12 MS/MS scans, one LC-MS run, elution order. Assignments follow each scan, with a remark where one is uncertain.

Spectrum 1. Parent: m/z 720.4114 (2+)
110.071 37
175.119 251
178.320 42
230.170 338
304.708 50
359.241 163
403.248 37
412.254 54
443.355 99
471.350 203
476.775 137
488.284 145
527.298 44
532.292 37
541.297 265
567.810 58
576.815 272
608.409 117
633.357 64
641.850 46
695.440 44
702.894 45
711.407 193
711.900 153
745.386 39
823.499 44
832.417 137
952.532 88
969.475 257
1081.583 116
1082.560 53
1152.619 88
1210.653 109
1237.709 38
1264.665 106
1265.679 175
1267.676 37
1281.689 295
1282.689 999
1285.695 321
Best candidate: [+229.1629]-KIHSQEEALR
Estimated confidence: strong
Other possibilities: K[+229.1629]IHSQEEALR [very weak]
The peaks do not settle the modification site.
Intensity explained: 59%
Bond coverage: 9 of 9
Taxon: Homo sapiens
Measured neutral mass: 1438.808 Da
Labelled peaks (first sequence):
110.071	immonium H
175.119	y1
230.170	tag ion
359.241	y3
403.248	b5-H2O²⁺
412.254	b5²⁺
443.355	a2
471.350	b2
476.775	b6²⁺
488.284	y4
532.292	b7-H2O²⁺
541.297	b7²⁺
567.810	b8-H2O²⁺
576.815	b8²⁺
608.409	b3
633.357	b9²⁺
695.440	b4
711.407	prec-H2O²⁺
711.900	prec-NH3²⁺
745.386	y6
823.499	b5
832.417	y7
969.475	y8
1081.583	b7
1082.560	y9
1152.619	b8

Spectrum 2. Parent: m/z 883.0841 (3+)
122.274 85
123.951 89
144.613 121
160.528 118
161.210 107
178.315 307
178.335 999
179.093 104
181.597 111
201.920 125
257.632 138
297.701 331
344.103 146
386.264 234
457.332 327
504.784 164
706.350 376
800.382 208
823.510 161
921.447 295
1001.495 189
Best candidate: VK[+229.1629]HLDGEEDGSSDQSQASGTTGGR
Estimated confidence: weak
Measured neutral mass: 2646.230 Da
Labelled peaks:
297.701	b3²⁺
457.332	b2
504.784	b7²⁺
706.350	y8
921.447	y10

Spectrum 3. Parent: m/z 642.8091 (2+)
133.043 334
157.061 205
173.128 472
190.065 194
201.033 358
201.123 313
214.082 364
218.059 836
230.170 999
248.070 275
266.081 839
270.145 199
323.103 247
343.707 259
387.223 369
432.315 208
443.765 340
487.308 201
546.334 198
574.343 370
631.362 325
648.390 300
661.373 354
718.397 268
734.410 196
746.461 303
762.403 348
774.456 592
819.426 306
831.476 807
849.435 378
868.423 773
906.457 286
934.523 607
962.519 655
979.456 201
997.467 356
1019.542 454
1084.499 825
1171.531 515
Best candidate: LSSEK[+229.1629]GMGC[+57.0215]S
Estimated confidence: very strong
Intensity explained: 73%
Bond coverage: 8 of 9
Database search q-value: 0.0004
Taxon: Homo sapiens
Measured neutral mass: 1283.604 Da
Labelled peaks:
133.043	immonium C(cam)
173.128	a2
190.065	internal-GC[+57.0215]-CO
201.123	b2
218.059	internal-GC[+57.0215]
230.170	tag ion
248.070	y2-H2O
266.081	y2
270.145	b3-H2O
323.103	y3
487.308	internal-EK[+229.1629]
574.343	internal-SEK[+229.1629]
631.362	internal-SEK[+229.1629]G
661.373	internal-SSEK[+229.1629]
746.461	a5
774.456	b5
831.476	b6
868.423	y6
934.523	a7
962.519	b7
979.456	y7-H2O
997.467	y7
1019.542	b8
1084.499	y8
1171.531	y9

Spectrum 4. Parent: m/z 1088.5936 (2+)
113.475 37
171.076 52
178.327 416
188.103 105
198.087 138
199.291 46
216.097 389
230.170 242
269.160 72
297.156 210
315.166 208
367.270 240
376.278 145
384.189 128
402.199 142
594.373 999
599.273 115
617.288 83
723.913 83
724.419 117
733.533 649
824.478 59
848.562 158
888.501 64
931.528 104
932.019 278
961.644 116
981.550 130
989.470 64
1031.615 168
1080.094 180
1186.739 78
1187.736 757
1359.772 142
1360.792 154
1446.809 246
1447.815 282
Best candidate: NTVSQSISGDPEIDK[+229.1629]K[+229.1629]
Estimated confidence: very strong
Intensity explained: 62%
Bond coverage: 11 of 15
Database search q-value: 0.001
Taxon: Homo sapiens
Measured neutral mass: 2175.173 Da
Labelled peaks:
188.103	a2
198.087	b2-H2O
216.097	b2
230.170	tag ion
297.156	b3-H2O
315.166	b3
376.278	y1
384.189	b4-H2O
402.199	b4
599.273	b6-H2O
617.288	b6
723.913	y9²⁺
724.419	y9²⁺ M+1
733.533	y2
848.562	y3
931.528	y13²⁺
961.644	y4
1080.094	prec-NH3²⁺
1187.736	y6
1359.772	y8
1446.809	y9
1447.815	y9 M+1

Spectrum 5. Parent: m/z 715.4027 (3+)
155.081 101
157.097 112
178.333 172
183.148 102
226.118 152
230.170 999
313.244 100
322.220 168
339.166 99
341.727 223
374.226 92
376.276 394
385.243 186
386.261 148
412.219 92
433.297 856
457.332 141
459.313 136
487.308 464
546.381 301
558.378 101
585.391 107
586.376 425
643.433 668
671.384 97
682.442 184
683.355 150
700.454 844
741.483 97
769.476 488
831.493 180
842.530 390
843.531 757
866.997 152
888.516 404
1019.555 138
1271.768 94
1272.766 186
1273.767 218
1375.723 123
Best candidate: SPQVK[+229.1629]PASTMGMGPLGK[+229.1629]
Estimated confidence: very strong
Intensity explained: 64%
Bond coverage: 10 of 16
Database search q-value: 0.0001
Taxon: Homo sapiens
Measured neutral mass: 2143.186 Da
Labelled peaks:
155.081	internal-GP
157.097	a2
226.118	internal-PQ
230.170	tag ion
322.220	y4²⁺
376.276	y1
385.243	b5²⁺
412.219	b4
433.297	y2
457.332	internal-VK[+229.1629]
546.381	y3
585.391	internal-QVK[+229.1629]
643.433	y4
682.442	internal-PQVK[+229.1629]
700.454	y5
741.483	a5
769.476	b5
831.493	y6
866.997	y13²⁺
888.516	y7
1019.555	y8
1375.723	y12

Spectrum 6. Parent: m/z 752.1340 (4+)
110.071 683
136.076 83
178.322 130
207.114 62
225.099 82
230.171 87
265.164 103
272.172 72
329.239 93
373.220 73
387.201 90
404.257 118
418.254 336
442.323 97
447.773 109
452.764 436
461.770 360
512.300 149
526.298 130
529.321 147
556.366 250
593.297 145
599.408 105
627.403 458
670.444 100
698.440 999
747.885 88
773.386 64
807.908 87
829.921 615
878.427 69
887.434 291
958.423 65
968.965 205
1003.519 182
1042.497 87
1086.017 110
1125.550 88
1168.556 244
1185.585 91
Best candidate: [+229.1629]-VINAAHSFYN[+0.9840]GTTTLPISDEDRTPR
Estimated confidence: very strong
Intensity explained: 87%
Bond coverage: 15 of 24
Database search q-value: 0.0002
Taxon: Homo sapiens
Measured neutral mass: 3004.507 Da
Labelled peaks:
110.071	immonium H
136.076	immonium Y
225.099	internal-HS
230.171	tag ion
265.164	y4²⁺
272.172	y2
329.239	b1
373.220	y3
387.201	y6²⁺
418.254	b6²⁺
442.323	b2
452.764	b7-H2O²⁺
461.770	b7²⁺
526.298	b8-H2O²⁺
529.321	y4
556.366	b3
593.297	y10²⁺
599.408	a4
627.403	b4
670.444	a5
698.440	b5
747.885	prec-NH3⁴⁺
773.386	y6
829.921	y15²⁺
887.434	y16²⁺
958.423	y8-NH3
968.965	y17²⁺
1042.497	y18²⁺
1086.017	y19²⁺
1168.556	y10-NH3
1185.585	y10

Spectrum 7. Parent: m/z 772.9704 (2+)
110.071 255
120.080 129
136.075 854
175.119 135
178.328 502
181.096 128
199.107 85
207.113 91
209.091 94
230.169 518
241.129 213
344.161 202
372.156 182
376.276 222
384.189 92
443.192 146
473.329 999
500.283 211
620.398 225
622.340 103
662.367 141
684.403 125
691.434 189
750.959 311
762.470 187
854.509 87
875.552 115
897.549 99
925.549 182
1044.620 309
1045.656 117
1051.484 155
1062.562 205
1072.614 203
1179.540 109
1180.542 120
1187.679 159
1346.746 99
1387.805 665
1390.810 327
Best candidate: TRIEGLLAAFPK[+229.1629]
Estimated confidence: very strong
Intensity explained: 43%
Bond coverage: 7 of 11
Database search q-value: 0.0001
Taxon: Homo sapiens
Measured neutral mass: 1543.926 Da
Labelled peaks:
120.080	immonium F
230.169	tag ion
241.129	b2-NH3
376.276	y1
473.329	y2
500.283	b4
620.398	y3
691.434	y4
762.470	y5
854.509	b8
875.552	y6
897.549	a9
925.549	b9
1044.620	a10
1045.656	y8
1072.614	b10

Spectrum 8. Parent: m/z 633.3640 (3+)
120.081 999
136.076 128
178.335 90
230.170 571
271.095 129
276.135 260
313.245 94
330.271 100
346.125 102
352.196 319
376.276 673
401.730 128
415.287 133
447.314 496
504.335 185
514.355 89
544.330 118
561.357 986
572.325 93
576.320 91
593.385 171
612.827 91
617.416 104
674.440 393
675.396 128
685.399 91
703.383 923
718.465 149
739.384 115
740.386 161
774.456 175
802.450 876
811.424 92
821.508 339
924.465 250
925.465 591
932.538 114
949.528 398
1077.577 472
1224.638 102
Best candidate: [+229.1629]-TDGK[+72.0211]VFQFLNAK[+229.1629]
Estimated confidence: moderate
Measured neutral mass: 1897.070 Da
Labelled peaks:
120.081	immonium F
230.170	tag ion
276.135	internal-FQ
352.196	b4²⁺
376.276	y1
401.730	b5²⁺
447.314	y2
544.330	y3-NH3
561.357	y3
612.827	b8²⁺
674.440	y4
703.383	b4
774.456	a5
802.450	b5
821.508	y5
932.538	y6-NH3
949.528	b6
1077.577	b7
1224.638	b8

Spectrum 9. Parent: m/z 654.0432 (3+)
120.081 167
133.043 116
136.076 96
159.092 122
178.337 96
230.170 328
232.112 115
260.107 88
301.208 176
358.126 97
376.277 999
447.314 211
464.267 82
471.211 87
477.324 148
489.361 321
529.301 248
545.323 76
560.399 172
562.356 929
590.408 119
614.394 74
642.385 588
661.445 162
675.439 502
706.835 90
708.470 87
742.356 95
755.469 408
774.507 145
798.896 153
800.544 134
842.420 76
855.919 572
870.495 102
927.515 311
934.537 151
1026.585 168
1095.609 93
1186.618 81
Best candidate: [+229.1629]-APMILN[+0.9840]GVC[+57.0215]VIWK[+229.1629]
Estimated confidence: very strong
Intensity explained: 65%
Bond coverage: 11 of 12
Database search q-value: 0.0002
Taxon: Homo sapiens
Measured neutral mass: 1959.108 Da
Labelled peaks:
133.043	immonium C(cam)
159.092	immonium W
230.170	tag ion
232.112	internal-VC[+57.0215]-CO
260.107	internal-VC[+57.0215]
301.208	b1
376.277	y1
529.301	b3
545.323	y2-NH3
562.356	y2
614.394	a4
642.385	b4
675.439	y3
755.469	b5
774.507	y4
870.495	b6
927.515	b7
934.537	y5
1026.585	b8
1186.618	b9

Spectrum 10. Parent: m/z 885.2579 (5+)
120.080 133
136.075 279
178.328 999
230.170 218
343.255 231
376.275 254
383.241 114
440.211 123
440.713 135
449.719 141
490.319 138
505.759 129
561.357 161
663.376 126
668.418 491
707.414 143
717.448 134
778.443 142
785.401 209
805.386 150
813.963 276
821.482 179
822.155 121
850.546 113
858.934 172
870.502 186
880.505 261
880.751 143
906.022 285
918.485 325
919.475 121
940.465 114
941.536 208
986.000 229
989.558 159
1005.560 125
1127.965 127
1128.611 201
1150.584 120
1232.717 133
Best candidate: [+229.1629]-YMGSHIPESPLQFYVNYPNSGSVSAYGPGLVYGVANK[+229.1629] selected as M+1
Estimated confidence: moderate
Measured neutral mass: 4421.253 Da (M+1 peak)
Labelled peaks:
120.080	immonium F
136.075	immonium Y
230.170	tag ion
376.275	y1
490.319	y2
561.357	y3
717.448	y5
785.401	b12²⁺
805.386	b5
858.934	b13²⁺
880.505	y6
940.465	b14²⁺

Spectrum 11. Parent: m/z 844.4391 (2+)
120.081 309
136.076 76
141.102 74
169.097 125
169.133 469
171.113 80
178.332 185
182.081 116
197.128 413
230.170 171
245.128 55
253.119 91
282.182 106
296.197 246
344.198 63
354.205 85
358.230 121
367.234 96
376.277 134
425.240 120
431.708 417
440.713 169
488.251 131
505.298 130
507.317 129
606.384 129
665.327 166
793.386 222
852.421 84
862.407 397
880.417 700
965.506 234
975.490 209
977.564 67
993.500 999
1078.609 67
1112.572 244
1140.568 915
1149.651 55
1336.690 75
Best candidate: [+229.1629]-QFC[+57.0215]QSLFPVVAY
Estimated confidence: very strong
Intensity explained: 77%
Bond coverage: 10 of 11
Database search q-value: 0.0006
Taxon: Homo sapiens
Measured neutral mass: 1686.864 Da
Labelled peaks:
120.081	immonium F
136.076	immonium Y
169.133	internal-PV-CO
171.113	internal-VA
182.081	y1
197.128	internal-PV
230.170	tag ion
245.128	internal-FP
253.119	y2
296.197	internal-PVV
344.198	internal-FPV
358.230	b1
367.234	internal-PVVA
505.298	b2
665.327	b3
793.386	b4
852.421	a5
862.407	b5-H2O
880.417	b5
965.506	a6
975.490	b6-H2O
993.500	b6
1112.572	a7
1140.568	b7
1336.690	b9

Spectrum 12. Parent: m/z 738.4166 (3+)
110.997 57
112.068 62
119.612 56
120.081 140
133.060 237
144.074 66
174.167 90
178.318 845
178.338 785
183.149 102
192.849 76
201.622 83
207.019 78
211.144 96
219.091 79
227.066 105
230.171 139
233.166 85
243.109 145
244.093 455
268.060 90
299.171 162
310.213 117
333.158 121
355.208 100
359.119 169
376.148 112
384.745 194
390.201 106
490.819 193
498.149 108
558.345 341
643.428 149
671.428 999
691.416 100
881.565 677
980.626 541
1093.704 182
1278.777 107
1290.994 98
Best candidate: [+229.1629]-IQSIPLVIGQFLEAVDQN
Estimated confidence: strong
Intensity explained: 59%
Bond coverage: 8 of 17
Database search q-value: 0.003
Taxon: Homo sapiens
Measured neutral mass: 2212.228 Da
Labelled peaks:
120.081	immonium F
133.060	y1
183.149	internal-IP-CO
211.144	internal-IP
230.171	tag ion
243.109	y2-H2O
244.093	y2-NH3
299.171	internal-IGQ
310.213	internal-PLV
359.119	y3-NH3
376.148	y3
390.201	internal-FLE
558.345	b3
643.428	a4
671.428	b4
881.565	b6
980.626	b7
1093.704	b8
1278.777	b10

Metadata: The biological source of the sample is Homo sapiens. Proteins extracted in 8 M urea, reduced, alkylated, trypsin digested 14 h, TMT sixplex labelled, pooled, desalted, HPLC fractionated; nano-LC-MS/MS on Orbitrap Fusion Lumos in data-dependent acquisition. The peptides come from proteins digested with trypsin. Acquired on Orbitrap Fusion Lumos with HCD.